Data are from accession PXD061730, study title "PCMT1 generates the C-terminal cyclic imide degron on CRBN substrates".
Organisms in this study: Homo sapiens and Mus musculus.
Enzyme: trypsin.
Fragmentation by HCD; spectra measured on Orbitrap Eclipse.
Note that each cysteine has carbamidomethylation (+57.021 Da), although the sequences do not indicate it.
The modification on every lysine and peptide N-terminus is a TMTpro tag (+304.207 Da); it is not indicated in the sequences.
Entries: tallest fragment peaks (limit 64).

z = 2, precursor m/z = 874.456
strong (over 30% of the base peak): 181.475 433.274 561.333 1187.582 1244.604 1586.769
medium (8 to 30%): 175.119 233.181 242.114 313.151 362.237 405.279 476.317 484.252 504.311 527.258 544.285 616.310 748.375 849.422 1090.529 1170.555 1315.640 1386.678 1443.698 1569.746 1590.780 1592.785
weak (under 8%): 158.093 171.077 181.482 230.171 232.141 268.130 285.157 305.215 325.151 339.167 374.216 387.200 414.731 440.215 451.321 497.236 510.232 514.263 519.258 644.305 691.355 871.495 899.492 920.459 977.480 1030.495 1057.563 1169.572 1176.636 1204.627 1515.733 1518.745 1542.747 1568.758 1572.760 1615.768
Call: GAAGPP[+15.9949]GATGFP[+15.9949]GAAGR, favoured, 75%
Neutral mass: 1746.897 Da
Assignments: 175.119 -> y1+, 232.141 -> y2+, 374.216 -> y4+, 544.285 -> y6+, 691.355 -> y7+, 748.375 -> y8+, 849.422 -> y9+, 920.459 -> y10+, 977.480 -> y11+, 1090.529 -> y12+, 1187.582 -> y13+, 1244.604 -> y14+, 1315.640 -> y15+, 1386.678 -> y16+, 362.237 -> b1+, 433.274 -> b2+, 504.311 -> b3+, 561.333 -> b4+, 899.492 -> b8+, 1057.563 -> b10+, 1204.627 -> b11+, 158.093 -> y1-NH3+, 527.258 -> y6-NH3+, 1169.572 -> y13-H2O+, 1170.555 -> y13-NH3+, 405.279 -> a2+, 476.317 -> a3+, 871.495 -> a8+, 1176.636 -> a11+, 171.077 -> internal P[+15.9949]G, 242.114 -> internal P[+15.9949]GA, 268.130 -> internal GPP[+15.9949], 313.151 -> internal P[+15.9949]GAA, 325.151 -> internal GPP[+15.9949]G, 339.167 -> internal AGPP[+15.9949], 440.215 -> internal PP[+15.9949]GAT, 497.236 -> internal PP[+15.9949]GATG, 305.215 -> cleaved tag